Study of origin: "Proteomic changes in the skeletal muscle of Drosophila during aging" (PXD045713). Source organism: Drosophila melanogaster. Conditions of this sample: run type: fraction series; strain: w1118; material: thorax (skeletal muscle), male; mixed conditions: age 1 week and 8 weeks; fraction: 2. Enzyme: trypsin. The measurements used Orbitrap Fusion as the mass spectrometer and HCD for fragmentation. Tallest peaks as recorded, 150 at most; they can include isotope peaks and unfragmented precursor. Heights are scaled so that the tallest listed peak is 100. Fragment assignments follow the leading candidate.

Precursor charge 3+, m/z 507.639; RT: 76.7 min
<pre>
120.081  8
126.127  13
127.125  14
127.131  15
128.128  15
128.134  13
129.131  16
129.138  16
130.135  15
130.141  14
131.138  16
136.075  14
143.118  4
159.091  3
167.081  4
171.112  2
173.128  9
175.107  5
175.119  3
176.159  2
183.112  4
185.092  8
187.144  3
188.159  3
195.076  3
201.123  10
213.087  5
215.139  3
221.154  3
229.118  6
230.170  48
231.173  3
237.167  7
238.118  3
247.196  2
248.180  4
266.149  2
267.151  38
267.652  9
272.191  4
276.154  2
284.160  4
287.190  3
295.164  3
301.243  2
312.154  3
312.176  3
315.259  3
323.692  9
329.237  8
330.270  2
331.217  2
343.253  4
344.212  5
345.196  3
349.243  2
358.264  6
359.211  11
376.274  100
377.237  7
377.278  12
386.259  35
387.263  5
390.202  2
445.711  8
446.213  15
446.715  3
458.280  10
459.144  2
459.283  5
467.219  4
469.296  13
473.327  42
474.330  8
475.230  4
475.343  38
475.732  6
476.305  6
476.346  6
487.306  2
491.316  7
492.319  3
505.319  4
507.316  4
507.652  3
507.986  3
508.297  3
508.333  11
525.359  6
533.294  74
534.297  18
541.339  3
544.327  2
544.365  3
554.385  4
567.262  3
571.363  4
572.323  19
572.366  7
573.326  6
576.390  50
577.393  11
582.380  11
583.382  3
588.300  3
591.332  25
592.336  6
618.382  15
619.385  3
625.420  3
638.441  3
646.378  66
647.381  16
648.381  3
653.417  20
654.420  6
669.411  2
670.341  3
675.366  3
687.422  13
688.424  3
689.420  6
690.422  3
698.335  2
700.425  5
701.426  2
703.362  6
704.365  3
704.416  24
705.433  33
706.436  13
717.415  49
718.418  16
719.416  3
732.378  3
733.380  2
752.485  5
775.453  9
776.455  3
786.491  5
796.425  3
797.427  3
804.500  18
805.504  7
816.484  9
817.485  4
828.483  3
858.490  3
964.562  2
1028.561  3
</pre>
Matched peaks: [(376.274, "y1"), (475.343, "y2"), (576.390, "y3"), (705.433, "y4"), (804.500, "y5"), (287.190, "b1"), (386.259, "b2"), (533.294, "b3"), (646.378, "b4"), (717.415, "b5"), (816.484, "b6"), (687.422, "y4-H2O"), (344.212, "y4-H2O^2"), (786.491, "y5-H2O"), (469.296, "b3-CH4SO"), (582.380, "b4-CH4SO"), (653.417, "b5-CH4SO"), (752.485, "b6-CH4SO"), (1028.561, "b8-H2O"), (358.264, "a2"), (618.382, "a4"), (689.420, "a5"), (143.118, "internal AV-CO"), (171.112, "internal AV"), (173.128, "internal TV-CO"), (183.112, "internal TV-H2O"), (201.123, "internal TV"), (229.118, "internal VE"), (230.170, "whole tag"), (126.127, "reporter ion"), (127.125, "reporter ion"), (127.131, "reporter ion"), (128.128, "reporter ion"), (128.134, "reporter ion"), (129.131, "reporter ion"), (129.138, "reporter ion"), (130.135, "reporter ion"), (130.141, "reporter ion"), (131.138, "reporter ion"), (231.173, "whole tag+i"), (377.278, "y1+i"), (387.263, "b2+i"), (476.346, "y2+i"), (534.297, "b3+i"), (577.393, "y3+i"), (583.382, "b4-CH4SO+i"), (619.385, "a4+i"), (647.381, "b4+i"), (648.381, "b4+2i"), (654.420, "b5-CH4SO+i"), (688.424, "y4-H2O+i"), (690.422, "a5+i"), (706.436, "y4+i"), (718.418, "b5+i"), (719.416, "b5+2i"), (805.504, "y5+i"), (817.485, "b6+i")]
Peptide matches:
1) (+229.16)-GVM(+15.99)LAVETVK(+229.16) (99%)
Chemical formula: C62[13C]8H123N13[15N]2O19S; Intensity explained: 64%; Bond coverage: 9 of 9; Species: Drosophila melanogaster; Order not shown by the fragments: none